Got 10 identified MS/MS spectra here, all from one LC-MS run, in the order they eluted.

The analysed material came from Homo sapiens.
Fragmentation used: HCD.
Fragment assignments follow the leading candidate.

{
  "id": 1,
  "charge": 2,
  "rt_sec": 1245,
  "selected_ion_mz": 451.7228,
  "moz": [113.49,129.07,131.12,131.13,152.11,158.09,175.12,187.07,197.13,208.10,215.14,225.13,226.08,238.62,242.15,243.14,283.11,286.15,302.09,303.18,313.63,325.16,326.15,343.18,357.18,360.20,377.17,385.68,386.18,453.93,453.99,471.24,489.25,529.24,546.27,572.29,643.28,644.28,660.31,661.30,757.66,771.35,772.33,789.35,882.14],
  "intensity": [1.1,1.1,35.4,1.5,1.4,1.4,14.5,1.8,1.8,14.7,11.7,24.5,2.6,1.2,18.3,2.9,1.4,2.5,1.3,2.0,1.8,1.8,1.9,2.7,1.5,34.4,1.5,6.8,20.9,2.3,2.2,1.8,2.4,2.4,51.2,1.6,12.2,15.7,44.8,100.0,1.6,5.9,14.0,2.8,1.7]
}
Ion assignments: 661.30 (y6), 546.27 (y5), 360.20 (y3), 225.13 (b2-NH3), 386.18 (y7-H2O++), 242.15 (b2), 175.12 (y1), 772.33 (y7-NH3), 643.28 (y6-H2O), 771.35 (y7-H2O), 789.35 (y7), 343.18 (y3-NH3), 286.15 (y2-NH3), 529.24 (y5-NH3), 489.25 (y4), 303.18 (y2), 187.07 (GE internal), 471.24 (y4-H2O), 357.18 (b3), 158.09 (y1-NH3)
Likeliest peptide: LQN(deam)GEGQR
Confidence: 99%
Also possible: none found

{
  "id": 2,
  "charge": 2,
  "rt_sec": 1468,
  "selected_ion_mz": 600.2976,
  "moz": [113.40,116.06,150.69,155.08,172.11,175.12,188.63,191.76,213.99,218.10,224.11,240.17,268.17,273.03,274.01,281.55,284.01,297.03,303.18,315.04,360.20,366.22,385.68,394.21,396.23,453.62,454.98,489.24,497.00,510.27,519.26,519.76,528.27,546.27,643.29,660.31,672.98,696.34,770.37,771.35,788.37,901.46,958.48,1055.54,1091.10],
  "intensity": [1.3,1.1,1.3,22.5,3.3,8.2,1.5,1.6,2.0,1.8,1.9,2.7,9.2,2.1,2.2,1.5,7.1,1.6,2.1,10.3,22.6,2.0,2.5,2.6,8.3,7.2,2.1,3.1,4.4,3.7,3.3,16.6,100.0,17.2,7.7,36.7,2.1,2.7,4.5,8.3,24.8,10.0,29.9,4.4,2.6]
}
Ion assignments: 528.27 (y10++), 660.31 (y6), 958.48 (y9), 788.37 (y7), 360.20 (y3), 155.08 (PG internal), 546.27 (y5), 519.76 (y10-NH3++), 901.46 (y8), 268.17 (PGL internal), 396.23 (PGLQ internal), 771.35 (y7-NH3), 175.12 (y1), 643.29 (y6-NH3), 770.37 (y7-H2O), 1055.54 (y10), 510.27 (PGLQN internal), 519.26 (y10-H2O++), 489.24 (y4), 394.21 (b5-H2O), 303.18 (y2), 224.11 (b3-H2O)
Likeliest peptide: GSPGLQNGEGQR
Confidence: 99%
Also possible: none found

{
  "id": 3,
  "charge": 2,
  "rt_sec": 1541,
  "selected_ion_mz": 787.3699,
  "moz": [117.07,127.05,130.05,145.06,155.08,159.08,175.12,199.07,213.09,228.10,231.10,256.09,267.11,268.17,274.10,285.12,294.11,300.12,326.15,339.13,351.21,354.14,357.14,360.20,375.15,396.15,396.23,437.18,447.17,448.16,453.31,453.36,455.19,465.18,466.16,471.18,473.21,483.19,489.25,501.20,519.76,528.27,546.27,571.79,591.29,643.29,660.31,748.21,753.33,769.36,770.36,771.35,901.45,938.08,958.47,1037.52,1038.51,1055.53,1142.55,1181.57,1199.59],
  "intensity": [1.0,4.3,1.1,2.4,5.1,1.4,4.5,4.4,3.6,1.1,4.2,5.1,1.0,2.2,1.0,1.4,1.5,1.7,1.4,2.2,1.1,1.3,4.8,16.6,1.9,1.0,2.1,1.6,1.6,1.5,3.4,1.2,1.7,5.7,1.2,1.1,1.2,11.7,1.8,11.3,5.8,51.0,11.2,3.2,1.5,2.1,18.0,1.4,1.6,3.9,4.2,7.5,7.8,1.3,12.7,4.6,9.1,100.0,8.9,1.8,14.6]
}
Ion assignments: 1055.53 (y10), 528.27 (y10++), 660.31 (y6), 360.20 (y3), 1199.59 (y12), 958.47 (y9), 501.20 (b6-H2O), 546.27 (y5), 1038.51 (y10-NH3), 1142.55 (y11), 901.45 (y8), 771.35 (y7-NH3), 519.76 (y10-NH3++), 256.09 (b3-H2O), 155.08 (PG internal), 357.14 (b4-H2O), 1037.52 (y10-H2O), 175.12 (y1), 127.05 (b2-H2O), 770.36 (y7-H2O), 231.10 (ET internal), 213.09 (ET-H2O internal), 571.79 (y11++), 145.06 (b2), 268.17 (PGL internal), 643.29 (y6-NH3), 396.23 (PGLQ internal), 375.15 (b4), 489.25 (y4), 1181.57 (y12-H2O), 591.29 (y12-H2O++), 159.08 (TG internal), 274.10 (b3), 117.07 (a2)
Likeliest peptide: GSETGSPGLQNGEGQR
Confidence: 99%
Also possible: none found

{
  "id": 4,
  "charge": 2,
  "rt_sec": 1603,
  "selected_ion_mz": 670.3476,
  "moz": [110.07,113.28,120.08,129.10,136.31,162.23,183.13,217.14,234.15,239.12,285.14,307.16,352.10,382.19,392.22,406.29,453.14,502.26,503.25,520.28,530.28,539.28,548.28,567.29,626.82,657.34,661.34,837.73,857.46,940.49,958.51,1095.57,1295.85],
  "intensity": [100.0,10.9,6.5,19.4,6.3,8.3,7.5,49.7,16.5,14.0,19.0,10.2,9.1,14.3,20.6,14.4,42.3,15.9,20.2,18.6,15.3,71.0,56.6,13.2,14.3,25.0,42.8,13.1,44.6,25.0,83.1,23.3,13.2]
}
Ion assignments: 110.07 (immonium H), 958.51 (y9), 539.28 (y10-H2O++), 548.28 (y10++), 217.14 (a2), 857.46 (y8), 661.34 (precursor-H2O++), 940.49 (y9-H2O), 657.34 (y6), 1095.57 (y10), 392.22 (y4), 503.25 (b9++), 129.10 (y1-H2O), 285.14 (FH internal), 520.28 (y5), 234.15 (y2), 502.26 (y5-H2O), 382.19 (b3), 239.12 (HT internal), 120.08 (immonium F)
Likeliest peptide: PFHTSLHQGTSK
Confidence: 99%
Also possible: none found

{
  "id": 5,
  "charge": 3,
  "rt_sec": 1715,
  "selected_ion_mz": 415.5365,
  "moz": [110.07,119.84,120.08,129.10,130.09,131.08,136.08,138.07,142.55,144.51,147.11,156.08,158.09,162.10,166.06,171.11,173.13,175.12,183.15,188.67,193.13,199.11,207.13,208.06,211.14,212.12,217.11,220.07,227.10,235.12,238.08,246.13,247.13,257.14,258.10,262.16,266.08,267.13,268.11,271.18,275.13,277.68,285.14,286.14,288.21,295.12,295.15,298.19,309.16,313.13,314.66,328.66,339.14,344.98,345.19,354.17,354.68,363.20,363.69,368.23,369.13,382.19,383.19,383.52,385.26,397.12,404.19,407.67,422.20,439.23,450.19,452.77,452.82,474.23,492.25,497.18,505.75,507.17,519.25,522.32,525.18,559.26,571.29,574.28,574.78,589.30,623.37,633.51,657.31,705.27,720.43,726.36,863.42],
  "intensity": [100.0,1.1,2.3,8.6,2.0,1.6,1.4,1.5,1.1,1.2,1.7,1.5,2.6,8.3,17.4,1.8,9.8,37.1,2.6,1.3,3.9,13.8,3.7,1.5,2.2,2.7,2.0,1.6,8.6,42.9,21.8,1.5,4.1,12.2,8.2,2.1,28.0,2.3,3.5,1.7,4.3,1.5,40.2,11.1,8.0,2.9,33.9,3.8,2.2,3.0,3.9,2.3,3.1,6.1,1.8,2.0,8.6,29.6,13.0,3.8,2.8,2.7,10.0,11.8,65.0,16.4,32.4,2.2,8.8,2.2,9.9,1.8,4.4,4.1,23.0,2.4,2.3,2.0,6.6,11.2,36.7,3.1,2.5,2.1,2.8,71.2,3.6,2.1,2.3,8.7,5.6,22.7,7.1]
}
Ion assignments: 110.07 (immonium H), 589.30 (y5), 235.12 (b2), 285.14 (HF internal), 175.12 (y1), 295.15 (y5++), 363.20 (y3), 492.25 (y4), 726.36 (y6), 199.11 (PE-CO internal), 363.69 (y6++), 257.14 (HF-CO internal), 383.52 (y9+++ 13C), 286.14 (y5-H2O++), 383.19 (y9+++), 422.20 (HFH internal), 227.10 (PE internal), 354.68 (y6-H2O++), 863.42 (y7), 519.25 (b4), 275.13 (HH internal), 474.23 (y4-H2O), 247.13 (HH-CO internal), 207.13 (a2), 559.26 (HFHH internal), 574.78 (y9++ 13C), 382.19 (b3), 158.09 (y1-NH3), 571.29 (y5-H2O), 505.75 (y8++), 328.66 (b5++), 120.08 (immonium F), 574.28 (y9++), 217.11 (b2-H2O), 345.19 (y3-H2O)
Likeliest peptide: PHFHHPETSR
Confidence: 90%
Also possible: none found

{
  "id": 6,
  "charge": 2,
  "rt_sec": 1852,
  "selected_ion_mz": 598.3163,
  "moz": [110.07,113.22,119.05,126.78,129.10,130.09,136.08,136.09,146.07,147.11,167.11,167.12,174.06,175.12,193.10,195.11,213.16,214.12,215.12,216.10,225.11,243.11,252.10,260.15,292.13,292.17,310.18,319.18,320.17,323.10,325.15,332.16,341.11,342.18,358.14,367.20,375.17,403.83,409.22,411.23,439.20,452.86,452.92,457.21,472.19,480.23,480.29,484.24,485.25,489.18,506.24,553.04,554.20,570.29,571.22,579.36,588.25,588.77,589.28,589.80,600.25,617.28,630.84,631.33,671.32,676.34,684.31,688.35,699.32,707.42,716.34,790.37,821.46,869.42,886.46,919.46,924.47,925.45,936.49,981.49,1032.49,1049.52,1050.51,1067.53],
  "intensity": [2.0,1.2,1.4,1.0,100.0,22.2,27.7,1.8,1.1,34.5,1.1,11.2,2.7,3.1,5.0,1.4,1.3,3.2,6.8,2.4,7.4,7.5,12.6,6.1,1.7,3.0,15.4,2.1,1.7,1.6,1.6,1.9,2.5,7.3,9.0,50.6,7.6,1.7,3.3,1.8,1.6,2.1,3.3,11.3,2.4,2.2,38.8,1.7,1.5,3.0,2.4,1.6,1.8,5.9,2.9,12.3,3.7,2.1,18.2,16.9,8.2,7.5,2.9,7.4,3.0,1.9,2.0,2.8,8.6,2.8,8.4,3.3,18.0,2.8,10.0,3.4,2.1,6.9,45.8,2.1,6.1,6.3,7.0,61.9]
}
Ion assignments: 129.10 (y1-H2O), 1067.53 (y9), 367.20 (y3), 936.49 (y8), 480.29 (y4), 147.11 (y1), 136.08 (immonium Y), 130.09 (y1-NH3), 589.28 (a5), 821.46 (y7), 310.18 (y2), 579.36 (y5), 457.21 (DNQV internal), 886.46 (b8), 358.14 (DNQ internal), 699.32 (b6-NH3), 716.34 (b6), 600.25 (b5-NH3), 375.17 (b3), 617.28 (b5), 243.11 (NQ internal), 342.18 (NQV internal), 1050.51 (y9-NH3), 1049.52 (b9), 260.15 (b2), 1032.49 (b9-NH3), 919.46 (y8-NH3), 489.18 (MDNQ internal), 292.17 (y2-H2O), 869.42 (b8-NH3), 688.35 (a6), 707.42 (y6), 472.19 (b4-NH3), 411.23 (y7++), 213.16 (VL internal)
Likeliest peptide: KMDNQVLGYK
Confidence: 99%
Also possible: none found

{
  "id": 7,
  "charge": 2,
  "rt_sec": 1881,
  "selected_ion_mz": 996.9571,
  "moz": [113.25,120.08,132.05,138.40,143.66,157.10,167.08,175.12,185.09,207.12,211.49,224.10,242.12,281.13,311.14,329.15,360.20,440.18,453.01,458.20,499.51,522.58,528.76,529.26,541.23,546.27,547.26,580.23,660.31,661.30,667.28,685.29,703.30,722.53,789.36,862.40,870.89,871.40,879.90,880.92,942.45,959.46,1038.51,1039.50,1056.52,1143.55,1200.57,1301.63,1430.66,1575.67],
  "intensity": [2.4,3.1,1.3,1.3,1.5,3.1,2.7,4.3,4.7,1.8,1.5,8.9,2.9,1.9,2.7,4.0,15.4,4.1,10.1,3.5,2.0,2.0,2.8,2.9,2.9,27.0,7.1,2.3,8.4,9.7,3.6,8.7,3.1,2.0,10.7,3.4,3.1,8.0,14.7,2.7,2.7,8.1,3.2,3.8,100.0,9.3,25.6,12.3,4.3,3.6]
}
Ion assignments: 1056.52 (y10), 546.27 (y5), 1200.57 (y12), 360.20 (y3), 879.90 (y18++), 1301.63 (y13), 789.36 (y7), 661.30 (y6), 1143.55 (y11), 224.10 (PSG-H2O internal), 959.46 (y9), 871.40 (y18-NH3++), 185.09 (SP internal), 1430.66 (y14), 175.12 (y1), 329.15 (SPSG internal), 1039.50 (y10-NH3), 1038.51 (y10-H2O), 120.08 (immonium F), 157.10 (SP-CO internal), 870.89 (y18-H2O++), 242.12 (PSG internal), 529.26 (y10++ 13C), 528.76 (y10++), 942.45 (y9-NH3), 167.08 (SP-H2O internal), 207.12 (a2)
Likeliest peptide: FSPSGSETGSPGLQN(deam)GEGQR
Confidence: 85%
Also possible: FSPSGSETGSPGLQ(deam)NGEGQR (15%)
Localization is not certain.

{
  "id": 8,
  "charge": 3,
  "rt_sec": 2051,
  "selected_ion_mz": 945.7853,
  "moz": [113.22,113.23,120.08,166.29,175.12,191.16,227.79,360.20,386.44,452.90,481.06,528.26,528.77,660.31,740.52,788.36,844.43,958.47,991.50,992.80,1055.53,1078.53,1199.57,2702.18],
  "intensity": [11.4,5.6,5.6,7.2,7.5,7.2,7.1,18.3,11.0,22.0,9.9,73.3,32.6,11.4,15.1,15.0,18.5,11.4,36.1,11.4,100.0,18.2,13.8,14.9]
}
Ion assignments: 1055.53 (y10), 528.26 (y10++), 844.43 (b7), 360.20 (y3), 1078.53 (b9), 788.36 (y7), 1199.57 (y12), 958.47 (y9), 660.31 (y6), 175.12 (y1), 120.08 (immonium F)
Likeliest peptide: (ac)-SRLQSTEFSPSGSETGSPGLQNGEGQR
Confidence: 90%
Also possible: none found

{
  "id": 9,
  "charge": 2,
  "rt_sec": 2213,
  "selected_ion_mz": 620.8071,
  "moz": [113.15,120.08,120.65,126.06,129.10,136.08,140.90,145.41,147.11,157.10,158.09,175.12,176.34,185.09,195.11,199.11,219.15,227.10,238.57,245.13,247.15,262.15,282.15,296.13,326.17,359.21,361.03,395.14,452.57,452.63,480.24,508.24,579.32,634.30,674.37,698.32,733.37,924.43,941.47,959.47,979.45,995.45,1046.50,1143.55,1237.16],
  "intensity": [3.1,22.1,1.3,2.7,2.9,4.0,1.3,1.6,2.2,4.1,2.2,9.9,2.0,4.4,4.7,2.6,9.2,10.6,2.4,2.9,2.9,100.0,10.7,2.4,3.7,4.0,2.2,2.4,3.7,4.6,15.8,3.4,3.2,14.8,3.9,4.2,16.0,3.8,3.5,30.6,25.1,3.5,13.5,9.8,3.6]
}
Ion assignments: 262.15 (y2), 959.47 (y8), 979.45 (b9), 733.37 (y6), 480.24 (y8++), 634.30 (y5), 1046.50 (y9), 282.15 (b3), 227.10 (PE internal), 175.12 (y1), 1143.55 (y10), 195.11 (b2), 185.09 (PS internal), 698.32 (PEVWAD internal), 157.10 (PS-CO internal), 326.17 (PEV internal), 508.24 (b5), 245.13 (y2-NH3), 199.11 (PE-CO internal), 158.09 (y1-NH3)
Likeliest peptide: PPSPEVWADSR
Confidence: 99%
Also possible: none found

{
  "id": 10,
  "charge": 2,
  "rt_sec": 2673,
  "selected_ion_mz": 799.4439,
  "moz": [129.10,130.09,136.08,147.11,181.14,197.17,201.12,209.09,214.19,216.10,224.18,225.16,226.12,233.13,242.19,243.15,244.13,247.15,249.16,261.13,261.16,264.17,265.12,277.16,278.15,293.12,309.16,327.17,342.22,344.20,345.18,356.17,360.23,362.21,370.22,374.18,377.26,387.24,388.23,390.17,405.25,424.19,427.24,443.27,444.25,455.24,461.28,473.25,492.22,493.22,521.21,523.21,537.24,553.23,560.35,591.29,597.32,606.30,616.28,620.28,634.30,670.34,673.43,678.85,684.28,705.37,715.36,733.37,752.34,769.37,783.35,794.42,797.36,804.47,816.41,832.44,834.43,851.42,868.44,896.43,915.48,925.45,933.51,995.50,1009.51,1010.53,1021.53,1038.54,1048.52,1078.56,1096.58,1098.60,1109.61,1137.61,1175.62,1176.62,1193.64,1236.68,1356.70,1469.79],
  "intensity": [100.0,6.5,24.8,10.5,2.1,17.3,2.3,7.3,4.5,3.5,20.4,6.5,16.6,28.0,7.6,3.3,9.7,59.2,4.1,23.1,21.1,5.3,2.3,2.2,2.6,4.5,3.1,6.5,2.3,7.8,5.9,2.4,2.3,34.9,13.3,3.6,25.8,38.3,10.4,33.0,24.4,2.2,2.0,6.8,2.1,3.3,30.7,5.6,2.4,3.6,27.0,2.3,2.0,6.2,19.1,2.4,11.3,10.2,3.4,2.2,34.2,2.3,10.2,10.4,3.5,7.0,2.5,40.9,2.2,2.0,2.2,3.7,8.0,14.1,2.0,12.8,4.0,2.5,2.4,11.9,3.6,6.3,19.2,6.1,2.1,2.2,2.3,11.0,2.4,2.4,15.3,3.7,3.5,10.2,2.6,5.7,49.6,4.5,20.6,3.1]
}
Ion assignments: 129.10 (y1-H2O), 1193.64 (y10), 733.37 (PYEMLV internal), 387.24 (b3-H2O), 362.21 (y3), 634.30 (PYEML internal), 390.17 (PYE internal), 461.28 (y4), 233.13 (YP-CO internal), 521.21 (PYEM internal), 377.26 (a3), 136.08 (immonium Y), 405.25 (b3), 261.13 (YP internal), 261.16 (y2), 1356.70 (y11), 224.18 (b2-H2O), 933.51 (y8), 560.35 (y5), 1096.58 (y9), 804.47 (y7), 597.32 (y10++), 1038.54 (b8), 147.11 (y1), 678.85 (y11++), 1137.61 (b9), 673.43 (y6), 244.13 (y2-NH3), 344.20 (MLV internal), 242.19 (b2), 443.27 (y4-H2O), 225.16 (b2-NH3), 130.09 (y1-NH3), 925.45 (b7), 553.23 (YPYE internal), 345.18 (y3-NH3), 1176.62 (y10-NH3), 473.25 (EMLV internal), 214.19 (a2), 1236.68 (b10), 293.12 (YE internal), 249.16 (IY-CO internal), 794.42 (b6), 374.18 (EML internal), 216.10 (TN internal), 243.15 (y2-H2O), 1469.79 (y12), 1175.62 (y10-H2O), 356.17 (EML-H2O internal), 201.12 (VT internal), 265.12 (YE-CO internal), 670.34 (y11-NH3++), 424.19 (YPY internal), 277.16 (IY internal), 537.24 (YEML internal)
Likeliest peptide: KIYPYEMLVVTNK
Confidence: 99%
Also possible: none found